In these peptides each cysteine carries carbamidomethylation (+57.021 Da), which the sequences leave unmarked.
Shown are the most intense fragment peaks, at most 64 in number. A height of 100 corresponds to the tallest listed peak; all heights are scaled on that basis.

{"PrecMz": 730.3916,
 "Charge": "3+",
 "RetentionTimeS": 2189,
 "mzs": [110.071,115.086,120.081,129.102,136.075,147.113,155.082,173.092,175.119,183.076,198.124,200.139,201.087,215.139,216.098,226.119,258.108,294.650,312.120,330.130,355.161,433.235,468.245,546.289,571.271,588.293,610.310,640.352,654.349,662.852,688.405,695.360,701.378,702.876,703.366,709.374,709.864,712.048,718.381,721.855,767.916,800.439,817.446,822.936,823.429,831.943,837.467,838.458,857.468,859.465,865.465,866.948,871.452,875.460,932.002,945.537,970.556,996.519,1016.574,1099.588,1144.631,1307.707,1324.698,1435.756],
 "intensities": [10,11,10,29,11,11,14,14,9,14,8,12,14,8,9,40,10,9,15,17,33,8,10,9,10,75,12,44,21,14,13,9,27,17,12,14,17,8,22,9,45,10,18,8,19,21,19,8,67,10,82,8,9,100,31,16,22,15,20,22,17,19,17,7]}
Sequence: NLRQQPQPQELGVIPCVGR (prob. 0.99)
Mods: only the fixed ones; Formula: C93H157N31O28S; Calculated monoisotopic mass: 2188.1535 Da; Precursor error: -0.2 ppm; Bond coverage: 9 of 18; Residues whose order the peaks leave open: N1-Q5, P6-Q7, P8-Q9, P15-G18
Assignments:
m/z 175.119: y1
m/z 588.293: y5
m/z 294.650: y5^2
m/z 701.378: y6
m/z 800.439: y7
m/z 857.468: y8
m/z 970.556: y9
m/z 1099.588: y10
m/z 1324.698: y12
m/z 662.852: y12^2
m/z 640.352: b5
m/z 865.465: b7
m/z 433.235: b7^2
m/z 610.310: b10^2
m/z 695.360: b12^2
m/z 571.271: y5-17
m/z 654.349: y12-17^2
m/z 1435.756: y13-17
m/z 718.381: y13-17^2
m/z 200.139: a2
m/z 837.467: a7
m/z 355.161: int(PQE)
m/z 468.245: int(PQEL)

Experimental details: Tandem mass spectra were obtained by HCD. Material: synthetic peptides.